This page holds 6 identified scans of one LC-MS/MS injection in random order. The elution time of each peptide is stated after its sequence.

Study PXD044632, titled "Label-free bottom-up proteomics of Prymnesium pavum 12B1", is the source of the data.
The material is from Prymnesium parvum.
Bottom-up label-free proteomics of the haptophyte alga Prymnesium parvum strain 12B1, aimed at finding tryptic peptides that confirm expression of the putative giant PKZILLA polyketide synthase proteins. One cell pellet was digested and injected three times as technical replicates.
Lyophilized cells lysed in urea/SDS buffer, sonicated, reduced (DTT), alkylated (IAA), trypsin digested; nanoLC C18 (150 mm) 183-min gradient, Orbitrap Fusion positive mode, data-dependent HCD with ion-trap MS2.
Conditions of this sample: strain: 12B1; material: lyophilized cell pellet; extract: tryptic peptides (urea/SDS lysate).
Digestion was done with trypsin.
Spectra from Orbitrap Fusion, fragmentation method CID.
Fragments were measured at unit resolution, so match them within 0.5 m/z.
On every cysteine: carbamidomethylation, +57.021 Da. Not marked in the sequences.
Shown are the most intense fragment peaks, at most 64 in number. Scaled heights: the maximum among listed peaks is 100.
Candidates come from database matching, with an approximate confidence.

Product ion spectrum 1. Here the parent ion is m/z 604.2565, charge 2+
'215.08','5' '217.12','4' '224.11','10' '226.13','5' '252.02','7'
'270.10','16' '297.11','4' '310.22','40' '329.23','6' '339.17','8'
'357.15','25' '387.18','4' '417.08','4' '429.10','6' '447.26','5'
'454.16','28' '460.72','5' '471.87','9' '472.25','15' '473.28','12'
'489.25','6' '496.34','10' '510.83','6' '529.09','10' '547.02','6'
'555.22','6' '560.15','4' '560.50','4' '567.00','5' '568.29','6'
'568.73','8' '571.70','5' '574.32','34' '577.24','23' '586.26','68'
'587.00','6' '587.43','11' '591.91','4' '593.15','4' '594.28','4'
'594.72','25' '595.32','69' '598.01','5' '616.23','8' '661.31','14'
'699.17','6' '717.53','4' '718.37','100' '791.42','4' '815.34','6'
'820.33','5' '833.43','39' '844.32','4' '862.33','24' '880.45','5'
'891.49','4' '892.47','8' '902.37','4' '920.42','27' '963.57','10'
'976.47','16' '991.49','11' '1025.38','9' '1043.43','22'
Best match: ESASDGSTYYK
Estimated confidence: 99%
Peak annotations:
310.22 → y(2)
473.28 → y(3)
574.32 → y(4)
661.31 → y(5)
718.37 → y(6)
833.43 → y(7)
920.42 → y(8)
460.72 → y(8) 2+
991.49 → y(9)
496.34 → y(9) 2+
217.12 → b(2)
815.34 → y(7)-H2O
902.37 → y(8)-H2O
270.10 → b(3)-H2O
357.15 → b(4)-H2O
472.25 → b(5)-H2O
616.23 → b(7)-H2O
880.45 → b(9)-H2O
1043.43 → b(10)-H2O
595.32 → precursor-H2O 2+
tR = 27.1 min

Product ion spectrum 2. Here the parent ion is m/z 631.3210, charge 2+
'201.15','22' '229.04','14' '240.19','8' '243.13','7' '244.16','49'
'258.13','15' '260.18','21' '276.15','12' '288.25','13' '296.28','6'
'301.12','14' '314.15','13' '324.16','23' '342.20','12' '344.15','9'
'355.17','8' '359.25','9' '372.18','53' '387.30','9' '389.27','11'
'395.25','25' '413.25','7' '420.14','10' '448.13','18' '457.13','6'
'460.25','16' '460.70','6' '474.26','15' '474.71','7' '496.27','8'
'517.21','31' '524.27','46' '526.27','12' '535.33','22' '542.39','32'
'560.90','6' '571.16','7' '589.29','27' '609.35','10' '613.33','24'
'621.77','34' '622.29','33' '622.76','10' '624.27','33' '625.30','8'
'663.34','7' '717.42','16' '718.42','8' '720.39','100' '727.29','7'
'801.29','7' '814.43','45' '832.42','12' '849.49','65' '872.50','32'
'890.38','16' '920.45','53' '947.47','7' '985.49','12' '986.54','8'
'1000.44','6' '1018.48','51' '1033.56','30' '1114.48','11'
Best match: EVLAEGQYQPK
Estimated confidence: 99%
Peak annotations:
244.16 → y(2)
372.18 → y(3)
535.33 → y(4)
663.34 → y(5)
720.39 → y(6)
849.49 → y(7)
920.45 → y(8)
460.70 → y(8) 2+
1033.56 → y(9)
229.04 → b(2)
342.20 → b(3)
413.25 → b(4)
542.39 → b(5)
727.29 → b(7)
890.38 → b(8)
1018.48 → b(9)
355.17 → y(3)-NH3
832.42 → y(7)-NH3
324.16 → b(3)-H2O
395.25 → b(4)-H2O
524.27 → b(5)-H2O
872.50 → b(8)-H2O
1000.44 → b(9)-H2O
201.15 → a(2)
314.15 → a(3)
517.21 → y(9) 2+ or y(4)-H2O
622.29 → precursor-H2O 2+
tR = 45.3 min

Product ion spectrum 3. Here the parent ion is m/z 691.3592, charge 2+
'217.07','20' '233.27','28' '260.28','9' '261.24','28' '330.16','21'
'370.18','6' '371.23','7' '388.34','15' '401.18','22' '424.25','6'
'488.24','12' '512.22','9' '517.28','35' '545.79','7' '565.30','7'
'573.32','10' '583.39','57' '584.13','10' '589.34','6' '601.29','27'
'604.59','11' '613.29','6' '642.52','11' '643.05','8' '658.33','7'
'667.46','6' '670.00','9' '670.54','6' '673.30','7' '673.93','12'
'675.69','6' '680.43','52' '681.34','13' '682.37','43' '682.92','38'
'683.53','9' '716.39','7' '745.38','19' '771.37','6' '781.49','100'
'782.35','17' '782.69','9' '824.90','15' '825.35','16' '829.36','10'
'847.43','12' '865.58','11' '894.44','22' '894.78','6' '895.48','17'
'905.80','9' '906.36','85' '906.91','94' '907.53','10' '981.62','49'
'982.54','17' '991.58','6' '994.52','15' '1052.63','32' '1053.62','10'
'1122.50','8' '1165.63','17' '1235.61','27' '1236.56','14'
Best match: SEIASLTYEQIK
Estimated confidence: 99%
Peak annotations:
260.28 → y(2)
388.34 → y(3)
517.28 → y(4)
680.43 → y(5)
781.49 → y(6)
894.44 → y(7)
981.62 → y(8)
1052.63 → y(9)
1165.63 → y(10)
583.39 → y(10) 2+
217.07 → b(2)
330.16 → b(3)
401.18 → b(4)
488.24 → b(5)
601.29 → b(6)
994.52 → b(9)
1122.50 → b(10)
1235.61 → b(11)
370.18 → y(3)-H2O
371.23 → y(3)-NH3
847.43 → b(8)-H2O
573.32 → a(6)
682.37 → precursor-H2O 2+
681.34 → y(5) iso1
782.35 → y(6) iso1
982.54 → y(8) iso1
1053.62 → y(9) iso1
1236.56 → b(11) iso1
tR = 76.6 min

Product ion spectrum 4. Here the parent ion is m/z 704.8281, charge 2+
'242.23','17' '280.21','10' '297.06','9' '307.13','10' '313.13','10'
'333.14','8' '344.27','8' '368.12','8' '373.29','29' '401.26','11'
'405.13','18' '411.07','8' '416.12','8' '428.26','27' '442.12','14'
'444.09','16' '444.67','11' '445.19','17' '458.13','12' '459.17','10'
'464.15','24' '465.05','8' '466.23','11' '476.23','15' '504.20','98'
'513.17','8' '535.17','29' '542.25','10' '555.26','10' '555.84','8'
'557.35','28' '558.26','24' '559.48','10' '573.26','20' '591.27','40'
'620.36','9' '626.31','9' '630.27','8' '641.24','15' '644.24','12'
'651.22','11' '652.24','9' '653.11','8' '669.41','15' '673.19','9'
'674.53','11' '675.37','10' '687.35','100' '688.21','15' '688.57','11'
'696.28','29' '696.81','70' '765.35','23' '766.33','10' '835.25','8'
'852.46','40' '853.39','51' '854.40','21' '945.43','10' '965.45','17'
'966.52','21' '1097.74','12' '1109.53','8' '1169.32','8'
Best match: VAAAMISNGETGCK
Estimated confidence: 99%
Peak annotations:
307.13 → y(2)
651.22 → y(6)
765.35 → y(7)
852.46 → y(8)
965.45 → y(9)
242.23 → b(3)
313.13 → b(4)
557.35 → b(6)
644.24 → b(7)
626.31 → b(7)-H2O
696.81 → precursor-NH3 2+
766.33 → y(7) iso1
tR = 39.6 min

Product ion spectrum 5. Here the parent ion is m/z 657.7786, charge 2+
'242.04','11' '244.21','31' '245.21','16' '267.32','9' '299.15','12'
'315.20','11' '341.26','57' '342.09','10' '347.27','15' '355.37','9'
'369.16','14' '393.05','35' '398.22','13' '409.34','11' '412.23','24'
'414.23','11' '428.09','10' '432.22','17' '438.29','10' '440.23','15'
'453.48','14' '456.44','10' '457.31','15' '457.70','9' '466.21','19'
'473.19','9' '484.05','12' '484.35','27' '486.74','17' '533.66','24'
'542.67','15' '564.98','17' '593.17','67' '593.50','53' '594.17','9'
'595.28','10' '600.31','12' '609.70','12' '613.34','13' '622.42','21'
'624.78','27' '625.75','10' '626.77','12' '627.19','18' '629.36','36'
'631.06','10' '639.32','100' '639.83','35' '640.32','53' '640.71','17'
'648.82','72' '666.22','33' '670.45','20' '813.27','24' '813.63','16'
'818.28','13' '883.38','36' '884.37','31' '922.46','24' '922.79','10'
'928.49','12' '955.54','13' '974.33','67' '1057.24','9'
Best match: ETEAAM[Oxidation]GDM[Oxidation]LSK
Estimated confidence: 99%
Peak annotations:
347.27 → y(3)
666.22 → y(6)
813.27 → y(7)
955.54 → y(9)
542.67 → y(10) 2+
593.17 → y(11) 2+
484.05 → b(5)-H2O
648.82 → precursor-H2O 2+
tR = 21.5 min

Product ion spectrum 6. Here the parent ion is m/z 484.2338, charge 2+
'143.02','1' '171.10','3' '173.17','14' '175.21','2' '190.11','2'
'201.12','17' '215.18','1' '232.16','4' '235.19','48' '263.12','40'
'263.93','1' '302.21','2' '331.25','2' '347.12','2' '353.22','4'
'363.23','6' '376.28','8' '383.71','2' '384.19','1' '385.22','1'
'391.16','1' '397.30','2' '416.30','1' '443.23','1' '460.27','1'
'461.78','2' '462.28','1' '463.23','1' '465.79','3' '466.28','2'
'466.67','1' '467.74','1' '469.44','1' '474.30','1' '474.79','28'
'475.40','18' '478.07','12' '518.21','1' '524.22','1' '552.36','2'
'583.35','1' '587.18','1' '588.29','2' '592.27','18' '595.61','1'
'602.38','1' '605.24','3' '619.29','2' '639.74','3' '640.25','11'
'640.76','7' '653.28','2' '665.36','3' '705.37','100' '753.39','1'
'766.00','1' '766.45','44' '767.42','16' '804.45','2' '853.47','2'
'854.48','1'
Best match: YVLNDMGR
Estimated confidence: 99%
Peak annotations:
232.16 → y(2)
363.23 → y(3)
478.07 → y(4)
592.27 → y(5)
705.37 → y(6)
353.22 → y(6) 2+
804.45 → y(7)
263.12 → b(2)
376.28 → b(3)
605.24 → b(5)
235.19 → a(2)
475.40 → precursor-H2O 2+
tR = 52.0 min